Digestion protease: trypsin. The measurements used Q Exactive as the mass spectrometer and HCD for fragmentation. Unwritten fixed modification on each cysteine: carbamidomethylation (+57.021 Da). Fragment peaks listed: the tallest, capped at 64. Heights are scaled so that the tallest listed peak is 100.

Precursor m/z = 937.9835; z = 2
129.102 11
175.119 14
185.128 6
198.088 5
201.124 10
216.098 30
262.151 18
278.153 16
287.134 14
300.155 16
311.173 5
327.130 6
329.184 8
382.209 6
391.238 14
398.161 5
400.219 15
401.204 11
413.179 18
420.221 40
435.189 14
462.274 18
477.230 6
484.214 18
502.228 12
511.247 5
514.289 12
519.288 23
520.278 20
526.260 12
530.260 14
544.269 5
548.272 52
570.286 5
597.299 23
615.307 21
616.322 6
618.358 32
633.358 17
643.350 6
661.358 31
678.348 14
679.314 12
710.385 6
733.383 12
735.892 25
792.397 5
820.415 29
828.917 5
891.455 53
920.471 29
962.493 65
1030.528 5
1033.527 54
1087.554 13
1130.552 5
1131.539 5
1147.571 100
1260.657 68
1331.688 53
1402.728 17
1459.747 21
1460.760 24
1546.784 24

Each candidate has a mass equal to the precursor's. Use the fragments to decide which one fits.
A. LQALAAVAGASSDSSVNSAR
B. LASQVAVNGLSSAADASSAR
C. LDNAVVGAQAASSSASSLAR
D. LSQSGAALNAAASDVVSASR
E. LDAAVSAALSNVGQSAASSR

Answer: D
For the b and y ions, the match counts are 1 for A, 4 for B, 1 for C, 20 for D and 4 for E.

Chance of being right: 99%
Fragment ions: y1+ = 175.119, internal AL = 185.128, internal SQ-H2O = 198.088, b2+ = 201.124, internal SQ = 216.098, y2+ = 262.151, internal SGAA = 287.134, b3-H2O+ = 311.173, b3+ = 329.184, internal SDVV = 401.204, y4+ = 420.221, y5+ = 519.288, b6-H2O+ = 526.260, b6+ = 544.269, b7-H2O+ = 597.299, b7+ = 615.307, y6+ = 618.358, b8-H2O+ = 710.385, y7+ = 733.383, y8+ = 820.415, y18-H2O++ = 828.917, y9+ = 891.455, y10+ = 962.493, y11+ = 1033.527, y12-NH3+ = 1130.552, y12+ = 1147.571, y13+ = 1260.657, y14+ = 1331.688, y15+ = 1402.728, y16+ = 1459.747, y16+ 13C = 1460.760, y17+ = 1546.784